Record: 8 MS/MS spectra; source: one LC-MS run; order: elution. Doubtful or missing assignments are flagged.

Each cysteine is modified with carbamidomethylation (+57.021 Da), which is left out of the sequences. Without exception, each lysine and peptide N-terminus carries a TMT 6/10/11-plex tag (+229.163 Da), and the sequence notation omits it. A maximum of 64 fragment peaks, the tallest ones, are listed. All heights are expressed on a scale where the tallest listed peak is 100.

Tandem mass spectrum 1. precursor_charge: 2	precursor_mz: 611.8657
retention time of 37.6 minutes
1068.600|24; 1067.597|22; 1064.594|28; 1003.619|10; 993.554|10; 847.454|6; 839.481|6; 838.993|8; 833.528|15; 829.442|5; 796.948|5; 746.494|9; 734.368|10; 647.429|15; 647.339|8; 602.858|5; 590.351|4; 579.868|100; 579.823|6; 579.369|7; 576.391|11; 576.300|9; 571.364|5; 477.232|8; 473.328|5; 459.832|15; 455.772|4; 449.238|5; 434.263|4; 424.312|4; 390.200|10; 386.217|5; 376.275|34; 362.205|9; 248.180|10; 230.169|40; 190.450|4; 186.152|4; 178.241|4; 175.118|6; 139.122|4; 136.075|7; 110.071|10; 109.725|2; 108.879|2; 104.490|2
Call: CSVASIK (confidence 99%)
Precursor error: +0.9 ppm | Bond coverage: 6 of 6 | Measured neutral mass: 1221.717 Da
Fragment annotation:
1068.600|24 "n/a"; 1067.597|22 "n/a"; 1064.594|28 "n/a"; 1003.619|10 "n/a"; 993.554|10 "n/a"; 847.454|6 "b6"; 839.481|6 "n/a"; 838.993|8 "n/a"; 833.528|15 "y6"; 829.442|5 "b6-H2O"; 796.948|5 "n/a"; 746.494|9 "y5"; 734.368|10 "b5"; 647.429|15 "y4"; 647.339|8 "b4"; 602.858|5 "prec-H2O^2+"; 590.351|4 "n/a"; 579.868|100 "n/a"; 579.823|6 "n/a"; 579.369|7 "n/a"; 576.391|11 "y3"; 576.300|9 "b3"; 571.364|5 "n/a"; 477.232|8 "b2"; 473.328|5 "n/a"; 459.832|15 "n/a"; 455.772|4 "n/a"; 449.238|5 "a2"; 434.263|4 "n/a"; 424.312|4 "n/a"; 390.200|10 "b1"; 386.217|5 "n/a"; 376.275|34 "y1"; 362.205|9 "a1"; 248.180|10 "n/a"; 230.169|40 "whole tag"; 190.450|4 "n/a"; 186.152|4 "n/a"; 178.241|4 "n/a"; 175.118|6 "n/a"; 139.122|4 "n/a"; 136.075|7 "n/a"; 110.071|10 "n/a"; 109.725|2 "n/a"; 108.879|2 "n/a"; 104.490|2 "n/a"

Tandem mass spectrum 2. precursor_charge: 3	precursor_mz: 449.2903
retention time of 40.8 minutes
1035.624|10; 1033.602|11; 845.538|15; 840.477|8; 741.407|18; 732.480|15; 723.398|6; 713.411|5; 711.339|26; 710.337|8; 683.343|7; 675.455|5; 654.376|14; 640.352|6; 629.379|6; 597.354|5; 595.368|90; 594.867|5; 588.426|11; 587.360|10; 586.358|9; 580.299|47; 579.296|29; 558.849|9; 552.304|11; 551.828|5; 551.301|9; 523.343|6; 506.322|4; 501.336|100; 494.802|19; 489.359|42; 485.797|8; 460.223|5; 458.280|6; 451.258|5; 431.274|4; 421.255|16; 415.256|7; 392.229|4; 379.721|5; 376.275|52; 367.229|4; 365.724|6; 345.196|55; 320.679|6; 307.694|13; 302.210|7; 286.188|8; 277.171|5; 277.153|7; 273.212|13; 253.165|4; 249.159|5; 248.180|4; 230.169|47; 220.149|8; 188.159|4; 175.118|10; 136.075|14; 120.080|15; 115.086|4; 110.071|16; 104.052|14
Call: DLRGSVLK (confidence 99%)
Precursor error: -0.3 ppm | Bond coverage: 7 of 7 | Measured neutral mass: 1344.849 Da
Fragment annotation:
1035.624|10 "n/a"; 1033.602|11 "n/a"; 845.538|15 "n/a"; 840.477|8 "b6-NH3"; 741.407|18 "b5-NH3"; 732.480|15 "y5"; 723.398|6 "n/a"; 713.411|5 "n/a"; 711.339|26 "n/a"; 710.337|8 "n/a"; 683.343|7 "n/a"; 675.455|5 "y4"; 654.376|14 "b4-NH3"; 640.352|6 "n/a"; 629.379|6 "n/a"; 597.354|5 "b3-NH3"; 595.368|90 "n/a"; 594.867|5 "n/a"; 588.426|11 "y3"; 587.360|10 "n/a"; 586.358|9 "n/a"; 580.299|47 "n/a"; 579.296|29 "n/a"; 558.849|9 "n/a"; 552.304|11 "n/a"; 551.828|5 "n/a"; 551.301|9 "n/a"; 523.343|6 "n/a"; 506.322|4 "n/a"; 501.336|100 "y7^2+"; 494.802|19 "n/a"; 489.359|42 "y2"; 485.797|8 "b7^2+"; 460.223|5 "n/a"; 458.280|6 "b2"; 451.258|5 "n/a"; 431.274|4 "n/a"; 421.255|16 "n/a"; 415.256|7 "n/a"; 392.229|4 "n/a"; 379.721|5 "b5^2+"; 376.275|52 "y1"; 367.229|4 "n/a"; 365.724|6 "n/a"; 345.196|55 "b1"; 320.679|6 "n/a"; 307.694|13 "b3^2+"; 302.210|7 "n/a"; 286.188|8 "n/a"; 277.171|5 "n/a"; 277.153|7 "n/a"; 273.212|13 "n/a"; 253.165|4 "n/a"; 249.159|5 "n/a"; 248.180|4 "n/a"; 230.169|47 "whole tag"; 220.149|8 "n/a"; 188.159|4 "n/a"; 175.118|10 "n/a"; 136.075|14 "n/a"; 120.080|15 "n/a"; 115.086|4 "n/a"; 110.071|16 "n/a"; 104.052|14 "n/a"

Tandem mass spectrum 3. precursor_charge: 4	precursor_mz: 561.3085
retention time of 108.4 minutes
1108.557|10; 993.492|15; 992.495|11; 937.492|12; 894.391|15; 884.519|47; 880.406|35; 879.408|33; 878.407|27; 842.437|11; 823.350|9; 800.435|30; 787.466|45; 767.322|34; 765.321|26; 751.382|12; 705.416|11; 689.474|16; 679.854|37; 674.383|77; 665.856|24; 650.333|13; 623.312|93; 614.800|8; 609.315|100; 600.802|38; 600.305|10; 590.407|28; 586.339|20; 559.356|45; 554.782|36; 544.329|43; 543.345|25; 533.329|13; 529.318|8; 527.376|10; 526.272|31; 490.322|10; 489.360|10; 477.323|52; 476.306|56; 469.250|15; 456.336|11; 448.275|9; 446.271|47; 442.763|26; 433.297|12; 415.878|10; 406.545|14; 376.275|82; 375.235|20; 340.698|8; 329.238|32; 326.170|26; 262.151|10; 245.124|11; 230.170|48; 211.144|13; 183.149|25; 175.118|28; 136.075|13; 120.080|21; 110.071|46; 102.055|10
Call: LNEVDHNGHLPLDLALSR (confidence 99%)
Precursor error: -0.9 ppm | Bond coverage: 14 of 17 | Measured neutral mass: 2241.205 Da
Fragment annotation:
1108.557|10 "b8"; 993.492|15 "n/a"; 992.495|11 "n/a"; 937.492|12 "b6"; 894.391|15 "n/a"; 884.519|47 "y8"; 880.406|35 "n/a"; 879.408|33 "n/a"; 878.407|27 "n/a"; 842.437|11 "b13^2+"; 823.350|9 "n/a"; 800.435|30 "b5"; 787.466|45 "y7"; 767.322|34 "n/a"; 765.321|26 "n/a"; 751.382|12 "n/a"; 705.416|11 "n/a"; 689.474|16 "n/a"; 679.854|37 "b10^2+"; 674.383|77 "y6"; 665.856|24 "n/a"; 650.333|13 "n/a"; 623.312|93 "b9^2+"; 614.800|8 "b9-NH3^2+"; 609.315|100 "n/a"; 600.802|38 "n/a"; 600.305|10 "n/a"; 590.407|28 "n/a"; 586.339|20 "b3"; 559.356|45 "y5"; 554.782|36 "b8^2+"; 544.329|43 "n/a"; 543.345|25 "n/a"; 533.329|13 "n/a"; 529.318|8 "n/a"; 527.376|10 "n/a"; 526.272|31 "b7^2+"; 490.322|10 "n/a"; 489.360|10 "n/a"; 477.323|52 "n/a"; 476.306|56 "n/a"; 469.250|15 "b6^2+"; 456.336|11 "n/a"; 448.275|9 "n/a"; 446.271|47 "y4"; 442.763|26 "y8^2+"; 433.297|12 "n/a"; 415.878|10 "b9^3+"; 406.545|14 "n/a"; 376.275|82 "n/a"; 375.235|20 "y3"; 340.698|8 "n/a"; 329.238|32 "n/a"; 326.170|26 "int PLD"; 262.151|10 "y2"; 245.124|11 "y2-NH3"; 230.170|48 "whole tag"; 211.144|13 "int LP"; 183.149|25 "int LP-CO"; 175.118|28 "y1"; 136.075|13 "n/a"; 120.080|21 "n/a"; 110.071|46 "H immonium"; 102.055|10 "E immonium"

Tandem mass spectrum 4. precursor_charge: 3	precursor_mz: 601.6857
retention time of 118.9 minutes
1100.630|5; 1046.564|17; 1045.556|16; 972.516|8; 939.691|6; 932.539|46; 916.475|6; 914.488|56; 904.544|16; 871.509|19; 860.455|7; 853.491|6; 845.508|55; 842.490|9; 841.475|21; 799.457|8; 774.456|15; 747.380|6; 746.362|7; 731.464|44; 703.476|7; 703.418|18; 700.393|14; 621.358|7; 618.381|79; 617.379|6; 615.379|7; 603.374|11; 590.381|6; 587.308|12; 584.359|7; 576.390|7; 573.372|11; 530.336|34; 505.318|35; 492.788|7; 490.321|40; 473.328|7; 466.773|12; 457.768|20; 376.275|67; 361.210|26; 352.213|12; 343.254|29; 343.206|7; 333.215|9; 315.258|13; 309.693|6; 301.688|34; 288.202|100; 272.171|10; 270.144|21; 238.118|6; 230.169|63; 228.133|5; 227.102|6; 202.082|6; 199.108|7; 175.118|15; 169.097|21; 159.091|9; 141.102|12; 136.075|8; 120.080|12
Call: LFQLNSPATPEK (confidence 99%)
Precursor error: +0.5 ppm | Bond coverage: 11 of 11 | Measured neutral mass: 1802.035 Da
Fragment annotation:
1100.630|5 "b8"; 1046.564|17 "n/a"; 1045.556|16 "n/a"; 972.516|8 "n/a"; 939.691|6 "n/a"; 932.539|46 "b6"; 916.475|6 "n/a"; 914.488|56 "n/a"; 904.544|16 "a6"; 871.509|19 "y6"; 860.455|7 "n/a"; 853.491|6 "y6-H2O"; 845.508|55 "b5"; 842.490|9 "n/a"; 841.475|21 "n/a"; 799.457|8 "n/a"; 774.456|15 "y5"; 747.380|6 "n/a"; 746.362|7 "n/a"; 731.464|44 "b4"; 703.476|7 "n/a"; 703.418|18 "y4"; 700.393|14 "n/a"; 621.358|7 "n/a"; 618.381|79 "b3"; 617.379|6 "n/a"; 615.379|7 "n/a"; 603.374|11 "n/a"; 590.381|6 "a3"; 587.308|12 "n/a"; 584.359|7 "y3-H2O"; 576.390|7 "n/a"; 573.372|11 "n/a"; 530.336|34 "n/a"; 505.318|35 "y2"; 492.788|7 "n/a"; 490.321|40 "b2"; 473.328|7 "n/a"; 466.773|12 "n/a"; 457.768|20 "n/a"; 376.275|67 "y1"; 361.210|26 "n/a"; 352.213|12 "y4^2+"; 343.254|29 "b1"; 343.206|7 "y4-H2O^2+"; 333.215|9 "n/a"; 315.258|13 "a1"; 309.693|6 "n/a"; 301.688|34 "y3^2+"; 288.202|100 "n/a"; 272.171|10 "n/a"; 270.144|21 "int PAT"; 238.118|6 "n/a"; 230.169|63 "whole tag"; 228.133|5 "int LN"; 227.102|6 "int PE"; 202.082|6 "int NS"; 199.108|7 "int TP"; 175.118|15 "n/a"; 169.097|21 "int PA"; 159.091|9 "n/a"; 141.102|12 "int PA-CO"; 136.075|8 "n/a"; 120.080|12 "F immonium"

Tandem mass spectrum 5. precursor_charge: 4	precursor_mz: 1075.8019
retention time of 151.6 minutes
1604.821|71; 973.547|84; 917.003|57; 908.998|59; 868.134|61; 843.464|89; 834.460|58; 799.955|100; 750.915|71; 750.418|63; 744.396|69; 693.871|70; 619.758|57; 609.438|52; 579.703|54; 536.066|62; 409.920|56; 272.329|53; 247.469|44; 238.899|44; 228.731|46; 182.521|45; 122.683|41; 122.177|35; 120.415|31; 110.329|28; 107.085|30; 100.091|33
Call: IGKPDECAGIVSFLCSEDASYITGETVVVGGGTPSRL (confidence 60%); else other (confidence 40%)
Measured neutral mass: 4299.178 Da
Fragment annotation:
1604.821|71 "n/a"; 973.547|84 "b14^2+"; 917.003|57 "b13^2+"; 908.998|59 "n/a"; 868.134|61 "n/a"; 843.464|89 "y9"; 834.460|58 "b12-H2O^2+"; 799.955|100 "b11^2+"; 750.915|71 "b10^2+ 13C"; 750.418|63 "b10^2+"; 744.396|69 "y8"; 693.871|70 "b9^2+"; 619.758|57 "n/a"; 609.438|52 "n/a"; 579.703|54 "n/a"; 536.066|62 "n/a"; 409.920|56 "n/a"; 272.329|53 "n/a"; 247.469|44 "n/a"; 238.899|44 "n/a"; 228.731|46 "n/a"; 182.521|45 "n/a"; 122.683|41 "n/a"; 122.177|35 "n/a"; 120.415|31 "n/a"; 110.329|28 "n/a"; 107.085|30 "n/a"; 100.091|33 "n/a"

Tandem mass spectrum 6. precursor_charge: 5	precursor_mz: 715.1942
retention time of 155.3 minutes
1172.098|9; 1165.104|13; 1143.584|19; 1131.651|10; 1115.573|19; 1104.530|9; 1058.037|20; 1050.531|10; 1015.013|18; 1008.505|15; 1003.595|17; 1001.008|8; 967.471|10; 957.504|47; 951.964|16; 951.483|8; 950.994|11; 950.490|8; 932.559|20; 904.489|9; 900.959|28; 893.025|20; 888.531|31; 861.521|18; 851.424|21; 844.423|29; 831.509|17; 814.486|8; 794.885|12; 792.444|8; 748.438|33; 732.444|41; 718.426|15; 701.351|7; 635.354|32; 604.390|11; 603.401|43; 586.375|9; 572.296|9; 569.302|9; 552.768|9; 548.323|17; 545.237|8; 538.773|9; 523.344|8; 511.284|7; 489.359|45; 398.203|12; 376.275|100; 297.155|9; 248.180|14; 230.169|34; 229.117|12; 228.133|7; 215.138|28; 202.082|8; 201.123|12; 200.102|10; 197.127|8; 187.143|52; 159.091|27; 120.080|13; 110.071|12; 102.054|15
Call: TLNSISTSTDAASVVHSTDLVVEAIVENLK (confidence 90%)
Precursor error: -1.5 ppm | Bond coverage: 8 of 29 | Measured neutral mass: 3570.935 Da
Fragment annotation:
1172.098|9 "n/a"; 1165.104|13 "b21^2+"; 1143.584|19 "n/a"; 1131.651|10 "n/a"; 1115.573|19 "b20^2+"; 1104.530|9 "n/a"; 1058.037|20 "n/a"; 1050.531|10 "n/a"; 1015.013|18 "n/a"; 1008.505|15 "n/a"; 1003.595|17 "n/a"; 1001.008|8 "n/a"; 967.471|10 "n/a"; 957.504|47 "n/a"; 951.964|16 "n/a"; 951.483|8 "n/a"; 950.994|11 "b17^2+"; 950.490|8 "n/a"; 932.559|20 "n/a"; 904.489|9 "n/a"; 900.959|28 "n/a"; 893.025|20 "n/a"; 888.531|31 "n/a"; 861.521|18 "n/a"; 851.424|21 "n/a"; 844.423|29 "n/a"; 831.509|17 "y5"; 814.486|8 "y5-NH3"; 794.885|12 "n/a"; 792.444|8 "n/a"; 748.438|33 "n/a"; 732.444|41 "y4"; 718.426|15 "n/a"; 701.351|7 "n/a"; 635.354|32 "n/a"; 604.390|11 "n/a"; 603.401|43 "y3"; 586.375|9 "y3-NH3"; 572.296|9 "n/a"; 569.302|9 "n/a"; 552.768|9 "n/a"; 548.323|17 "n/a"; 545.237|8 "n/a"; 538.773|9 "n/a"; 523.344|8 "n/a"; 511.284|7 "n/a"; 489.359|45 "y2"; 398.203|12 "n/a"; 376.275|100 "y1"; 297.155|9 "n/a"; 248.180|14 "n/a"; 230.169|34 "whole tag"; 229.117|12 "n/a"; 228.133|7 "n/a"; 215.138|28 "n/a"; 202.082|8 "n/a"; 201.123|12 "n/a"; 200.102|10 "n/a"; 197.127|8 "n/a"; 187.143|52 "n/a"; 159.091|27 "n/a"; 120.080|13 "n/a"; 110.071|12 "H immonium"; 102.054|15 "E immonium"

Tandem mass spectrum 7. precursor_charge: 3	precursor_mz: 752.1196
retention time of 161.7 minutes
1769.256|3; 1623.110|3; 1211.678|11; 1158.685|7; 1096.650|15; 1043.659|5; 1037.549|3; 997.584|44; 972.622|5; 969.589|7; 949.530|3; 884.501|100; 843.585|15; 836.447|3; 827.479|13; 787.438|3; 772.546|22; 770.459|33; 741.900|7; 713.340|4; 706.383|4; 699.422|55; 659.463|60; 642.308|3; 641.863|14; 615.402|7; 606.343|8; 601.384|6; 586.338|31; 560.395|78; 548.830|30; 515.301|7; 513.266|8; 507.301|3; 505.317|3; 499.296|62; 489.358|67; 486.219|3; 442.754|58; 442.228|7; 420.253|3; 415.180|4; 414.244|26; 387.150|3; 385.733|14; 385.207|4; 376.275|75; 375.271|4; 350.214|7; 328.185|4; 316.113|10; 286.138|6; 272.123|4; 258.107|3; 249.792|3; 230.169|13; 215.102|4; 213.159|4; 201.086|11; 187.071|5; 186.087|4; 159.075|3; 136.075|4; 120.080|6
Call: DVAAIAGGLVDAEALVALK (confidence 99%)
Precursor error: +0.9 ppm | Bond coverage: 16 of 18 | Measured neutral mass: 2253.337 Da
Fragment annotation:
1769.256|3 "n/a"; 1623.110|3 "n/a"; 1211.678|11 "b11"; 1158.685|7 "y9"; 1096.650|15 "b10"; 1043.659|5 "y8"; 1037.549|3 "n/a"; 997.584|44 "b9"; 972.622|5 "y7"; 969.589|7 "a9"; 949.530|3 "n/a"; 884.501|100 "b8"; 843.585|15 "y6"; 836.447|3 "n/a"; 827.479|13 "b7"; 787.438|3 "n/a"; 772.546|22 "y5"; 770.459|33 "b6"; 741.900|7 "n/a"; 713.340|4 "n/a"; 706.383|4 "n/a"; 699.422|55 "b5"; 659.463|60 "y4"; 642.308|3 "n/a"; 641.863|14 "n/a"; 615.402|7 "n/a"; 606.343|8 "n/a"; 601.384|6 "n/a"; 586.338|31 "b4"; 560.395|78 "y3"; 548.830|30 "n/a"; 515.301|7 "b3"; 513.266|8 "n/a"; 507.301|3 "n/a"; 505.317|3 "n/a"; 499.296|62 "n/a"; 489.358|67 "y2"; 486.219|3 "n/a"; 442.754|58 "n/a"; 442.228|7 "n/a"; 420.253|3 "n/a"; 415.180|4 "int VDAE"; 414.244|26 "n/a"; 387.150|3 "int DAEA"; 385.733|14 "n/a"; 385.207|4 "int GLVD"; 376.275|75 "y1"; 375.271|4 "n/a"; 350.214|7 "n/a"; 328.185|4 "int LVD"; 316.113|10 "int DAE"; 286.138|6 "int VDA"; 272.123|4 "int AEA"; 258.107|3 "n/a"; 249.792|3 "n/a"; 230.169|13 "whole tag"; 215.102|4 "int VD"; 213.159|4 "int LV"; 201.086|11 "int AE"; 187.071|5 "int DA"; 186.087|4 "int AGG"; 159.075|3 "int DA-CO"; 136.075|4 "n/a"; 120.080|6 "n/a"

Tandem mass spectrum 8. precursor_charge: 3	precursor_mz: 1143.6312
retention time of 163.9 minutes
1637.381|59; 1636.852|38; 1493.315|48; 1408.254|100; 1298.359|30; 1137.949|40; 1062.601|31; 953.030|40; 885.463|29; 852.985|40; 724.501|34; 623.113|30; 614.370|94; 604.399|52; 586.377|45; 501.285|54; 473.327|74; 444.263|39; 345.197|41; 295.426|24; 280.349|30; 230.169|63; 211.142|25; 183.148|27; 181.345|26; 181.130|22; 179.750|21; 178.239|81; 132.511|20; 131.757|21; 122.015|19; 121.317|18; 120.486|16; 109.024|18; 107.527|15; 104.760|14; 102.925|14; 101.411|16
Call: DVGLPLCQALVEAENGNPDRVVELLLPIR (confidence 90%)
Precursor error: +0.5 ppm | Bond coverage: 8 of 28 | Measured neutral mass: 3427.872 Da
Fragment annotation:
1637.381|59 "n/a"; 1636.852|38 "n/a"; 1493.315|48 "y27^2+"; 1408.254|100 "y25^2+"; 1298.359|30 "n/a"; 1137.949|40 "prec-NH3^3+"; 1062.601|31 "n/a"; 953.030|40 "y17^2+"; 885.463|29 "n/a"; 852.985|40 "y15^2+"; 724.501|34 "y6"; 623.113|30 "n/a"; 614.370|94 "b4"; 604.399|52 "y10^2+"; 586.377|45 "a4"; 501.285|54 "b3"; 473.327|74 "n/a"; 444.263|39 "b2"; 345.197|41 "b1"; 295.426|24 "n/a"; 280.349|30 "n/a"; 230.169|63 "whole tag"; 211.142|25 "int LP"; 183.148|27 "int LP-CO"; 181.345|26 "n/a"; 181.130|22 "n/a"; 179.750|21 "n/a"; 178.239|81 "n/a"; 132.511|20 "n/a"; 131.757|21 "n/a"; 122.015|19 "n/a"; 121.317|18 "n/a"; 120.486|16 "n/a"; 109.024|18 "n/a"; 107.527|15 "n/a"; 104.760|14 "n/a"; 102.925|14 "n/a"; 101.411|16 "n/a"

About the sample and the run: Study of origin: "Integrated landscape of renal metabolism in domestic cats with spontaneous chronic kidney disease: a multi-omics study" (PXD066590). The analysed material came from Felis catus. The sample: material: kidney cortex. Protease used: trypsin. Mass spectrometer used: Orbitrap Fusion Lumos.